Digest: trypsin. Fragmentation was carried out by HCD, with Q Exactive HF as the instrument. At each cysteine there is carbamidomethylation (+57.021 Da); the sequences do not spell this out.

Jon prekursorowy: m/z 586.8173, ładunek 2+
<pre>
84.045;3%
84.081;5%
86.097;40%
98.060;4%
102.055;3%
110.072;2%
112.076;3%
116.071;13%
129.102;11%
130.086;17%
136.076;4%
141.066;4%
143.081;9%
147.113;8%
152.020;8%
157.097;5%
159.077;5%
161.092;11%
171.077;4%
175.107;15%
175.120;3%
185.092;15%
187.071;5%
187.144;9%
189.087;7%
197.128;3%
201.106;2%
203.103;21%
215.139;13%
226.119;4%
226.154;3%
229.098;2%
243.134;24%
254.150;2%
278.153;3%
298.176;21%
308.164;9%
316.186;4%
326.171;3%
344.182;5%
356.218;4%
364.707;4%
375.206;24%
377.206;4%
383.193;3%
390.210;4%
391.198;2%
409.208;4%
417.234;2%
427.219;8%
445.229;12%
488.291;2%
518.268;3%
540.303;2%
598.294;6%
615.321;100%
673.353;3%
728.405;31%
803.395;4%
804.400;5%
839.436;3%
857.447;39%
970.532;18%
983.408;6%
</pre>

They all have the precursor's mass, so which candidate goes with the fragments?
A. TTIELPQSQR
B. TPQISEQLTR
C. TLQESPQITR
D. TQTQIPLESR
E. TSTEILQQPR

Chosen: A (TTIELPQSQR). The counts of b and y ions that match are 12 for A, 1 for B, 2 for C, 2 for D and 2 for E.

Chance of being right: 99%
Labelled peaks:
y5+: 615.321
imm L/I: 86.097
y7+: 857.447
y6+: 728.405
IE internal: 243.134
b3-H2O+: 298.176
b2+: 203.103
y8+: 970.532
b2-H2O+: 185.092
a2+: 175.107
TI internal: 215.139
b4+: 445.229
y5++: 308.164
TI-CO internal: 187.144
b4-H2O+: 427.219
y5-NH3+: 598.294
TIE internal: 344.182
b3+: 316.186
y3+: 390.210
y6++: 364.707
IEL internal: 356.218
PQ internal: 226.119
y4+: 518.268
y1+: 175.120
y7-H2O+: 839.436
imm E: 102.055
imm E-H2O: 84.045
TIE-H2O internal: 326.171
TI-H2O internal: 197.128
a4+: 417.234
b5-H2O+: 540.303